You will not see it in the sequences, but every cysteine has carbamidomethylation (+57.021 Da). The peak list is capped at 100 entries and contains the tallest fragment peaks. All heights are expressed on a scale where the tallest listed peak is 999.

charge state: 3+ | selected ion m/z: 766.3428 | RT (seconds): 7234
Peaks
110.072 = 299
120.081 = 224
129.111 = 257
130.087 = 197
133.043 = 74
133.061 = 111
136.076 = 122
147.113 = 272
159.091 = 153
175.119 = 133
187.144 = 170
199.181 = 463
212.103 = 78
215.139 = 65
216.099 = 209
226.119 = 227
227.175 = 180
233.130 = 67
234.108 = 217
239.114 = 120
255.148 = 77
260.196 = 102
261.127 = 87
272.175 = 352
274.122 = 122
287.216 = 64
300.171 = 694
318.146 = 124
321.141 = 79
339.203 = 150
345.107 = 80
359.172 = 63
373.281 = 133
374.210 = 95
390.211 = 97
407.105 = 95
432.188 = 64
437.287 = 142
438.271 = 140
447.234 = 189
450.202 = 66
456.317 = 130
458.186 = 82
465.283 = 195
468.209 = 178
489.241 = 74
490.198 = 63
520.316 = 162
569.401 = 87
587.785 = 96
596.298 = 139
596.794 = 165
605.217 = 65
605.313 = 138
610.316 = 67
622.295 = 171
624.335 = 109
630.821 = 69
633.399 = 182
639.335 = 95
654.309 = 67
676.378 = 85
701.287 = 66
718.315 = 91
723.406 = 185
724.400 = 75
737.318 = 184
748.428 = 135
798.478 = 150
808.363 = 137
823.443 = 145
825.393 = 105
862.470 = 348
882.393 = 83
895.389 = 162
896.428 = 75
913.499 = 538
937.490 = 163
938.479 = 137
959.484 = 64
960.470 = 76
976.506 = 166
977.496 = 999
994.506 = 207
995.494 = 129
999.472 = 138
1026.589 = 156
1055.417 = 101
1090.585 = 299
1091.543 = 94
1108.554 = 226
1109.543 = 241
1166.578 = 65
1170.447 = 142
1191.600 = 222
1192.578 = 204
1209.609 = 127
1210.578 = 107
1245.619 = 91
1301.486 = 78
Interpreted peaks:
imm. C(cam)	133.043
y1	175.119
y4++	261.127
y3	390.211
y5	622.295
b6	624.335
b7	723.406
y6	737.318
y7	808.363
y8	895.389
y9	1055.417
b10-H2O	1109.543
y10	1170.447
y11	1301.486
Peptide: IGDPQLVICMDCSADTMTNR 90%
Modifications: only the fixed ones
Precursor error: +4.8 ppm
Intensity explained: 12%
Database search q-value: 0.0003
From protein: Adenylate kinase isoenzyme 5 (AK5, Q9Y6K8)
Residues: 477-496
Taxon: Homo sapiens
Neutral mass: 2296.007 Da
Order not fixed by the main ion series: I1-L6, I8-C9, T18-N19
Probable second peptide in the scan: IITHPNFNGNTLDNDIM(ox)LIK (3+, m/z 767.06): y1 147.113, b2 227.175, y2 260.196, y3 373.281, b4 465.283, y4 520.316, y5 633.399, b6 676.378, y6 748.428, b7 823.443, y7 862.470, b8 937.490, y8 977.496, b9 994.506, b10 1108.554

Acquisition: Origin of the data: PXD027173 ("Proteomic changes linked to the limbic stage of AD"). Organism of origin: Homo sapiens. Sample conditions: material: brain tissue, entorhinal cortex; clinical group: Alzheimer's disease (Braak stage III-IV); extract: NAS-d3 chemical acetylation, unenriched peptides (global proteome and acetylome). The peptides result from digestion with trypsin. MS/MS on Q Exactive HF, fragmentation by HCD.